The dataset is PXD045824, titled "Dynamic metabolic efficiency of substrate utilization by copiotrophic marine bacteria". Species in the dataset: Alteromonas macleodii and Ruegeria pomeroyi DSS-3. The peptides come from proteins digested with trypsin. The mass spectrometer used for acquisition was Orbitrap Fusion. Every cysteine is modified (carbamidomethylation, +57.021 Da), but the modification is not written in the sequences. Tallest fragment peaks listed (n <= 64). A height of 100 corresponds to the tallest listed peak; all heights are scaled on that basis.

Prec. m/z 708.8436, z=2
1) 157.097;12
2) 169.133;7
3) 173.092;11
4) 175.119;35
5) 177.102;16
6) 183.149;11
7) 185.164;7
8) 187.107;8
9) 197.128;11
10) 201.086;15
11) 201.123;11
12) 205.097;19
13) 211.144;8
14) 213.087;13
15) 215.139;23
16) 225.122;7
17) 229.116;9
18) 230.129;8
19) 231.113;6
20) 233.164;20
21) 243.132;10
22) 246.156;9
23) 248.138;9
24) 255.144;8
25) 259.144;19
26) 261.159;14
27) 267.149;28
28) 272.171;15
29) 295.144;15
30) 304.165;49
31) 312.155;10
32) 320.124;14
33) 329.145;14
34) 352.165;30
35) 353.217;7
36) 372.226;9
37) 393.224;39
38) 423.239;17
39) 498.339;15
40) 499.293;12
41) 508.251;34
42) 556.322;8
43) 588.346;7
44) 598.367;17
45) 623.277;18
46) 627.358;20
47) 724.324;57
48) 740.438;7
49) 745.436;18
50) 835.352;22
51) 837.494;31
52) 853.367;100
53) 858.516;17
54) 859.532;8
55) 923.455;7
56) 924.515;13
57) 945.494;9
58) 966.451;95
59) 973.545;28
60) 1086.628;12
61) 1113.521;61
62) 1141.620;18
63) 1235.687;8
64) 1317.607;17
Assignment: VGFFLETDDFAR 99%
Monoisotopic mass: 1415.6721 Da
Bonds covered: 11 of 11
Protein: Glyoxalase family protein (SPO2570, Q5LQC2)
Position in protein: 74-85
Measured neutral mass: 1415.673 Da
Fragment matches: y1 at 175.119, y2 at 246.156, y3 at 393.224, y4 at 508.251, y5 at 623.277, y6 at 724.324, y7 at 853.367, y8 at 966.451, y9 at 1113.521, y11 at 1317.607, b2 at 157.097, b3 at 304.165, y7-H2O at 835.352, GF-CO internal at 177.102, GF internal at 205.097, LE-CO internal at 215.139, LE-H2O internal at 225.122, FL-CO internal at 233.164, LE internal at 243.132, FL internal at 261.159, FF-CO internal at 267.149, FF internal at 295.144, GFF internal at 352.165